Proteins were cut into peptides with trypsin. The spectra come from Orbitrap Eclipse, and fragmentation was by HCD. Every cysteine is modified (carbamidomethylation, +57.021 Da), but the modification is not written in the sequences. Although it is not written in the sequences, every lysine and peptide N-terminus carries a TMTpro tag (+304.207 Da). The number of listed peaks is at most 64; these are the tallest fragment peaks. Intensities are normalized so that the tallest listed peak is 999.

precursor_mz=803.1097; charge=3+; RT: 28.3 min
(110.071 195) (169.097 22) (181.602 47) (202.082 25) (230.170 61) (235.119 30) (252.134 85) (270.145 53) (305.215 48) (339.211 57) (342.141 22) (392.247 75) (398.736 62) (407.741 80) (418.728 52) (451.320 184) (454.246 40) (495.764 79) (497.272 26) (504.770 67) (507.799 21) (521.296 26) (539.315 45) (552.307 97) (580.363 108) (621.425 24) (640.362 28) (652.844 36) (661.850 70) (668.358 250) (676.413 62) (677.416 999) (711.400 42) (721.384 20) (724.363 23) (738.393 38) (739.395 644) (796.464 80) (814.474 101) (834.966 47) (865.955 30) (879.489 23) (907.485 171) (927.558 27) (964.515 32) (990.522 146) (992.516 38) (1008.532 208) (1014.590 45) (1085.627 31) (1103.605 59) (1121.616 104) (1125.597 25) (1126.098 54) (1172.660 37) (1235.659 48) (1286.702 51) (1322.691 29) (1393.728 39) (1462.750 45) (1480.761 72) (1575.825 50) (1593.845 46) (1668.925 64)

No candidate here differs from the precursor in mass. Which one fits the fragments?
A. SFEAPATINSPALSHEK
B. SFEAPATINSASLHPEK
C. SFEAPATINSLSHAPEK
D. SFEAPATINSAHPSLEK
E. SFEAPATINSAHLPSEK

(B)

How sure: 99%
Ion assignments: 110.071: imm(H), 169.097: internal-AP, 202.082: internal-NS, 235.119: internal-HP, 252.134: internal-PAT-H2O, 270.145: internal-PAT, 305.215: whole tag, 339.211: y3^2, 392.247: b1, 398.736: y4-H2O^2, 407.741: y4^2, 451.320: y1, 497.272: internal-PATIN, 507.799: y6^2, 539.315: b2, 580.363: y2, 640.362: a3, 668.358: b3, 677.416: y3, 711.400: a4, 721.384: b4-H2O, 739.395: b4, 796.464: y4-H2O, 814.474: y4, 834.966: y13^2, 865.955: b14^2, 879.489: a6, 907.485: b6, 927.558: y5, 990.522: b7-H2O, 1008.532: b7, 1014.590: y6, 1085.627: y7, 1103.605: b8-H2O, 1121.616: b8, 1172.660: y8, 1235.659: b9, 1286.702: y9, 1322.691: b10, 1393.728: b11, 1462.750: b12-H2O, 1480.761: b12, 1575.825: b13-H2O, 1593.845: b13, 1668.925: y13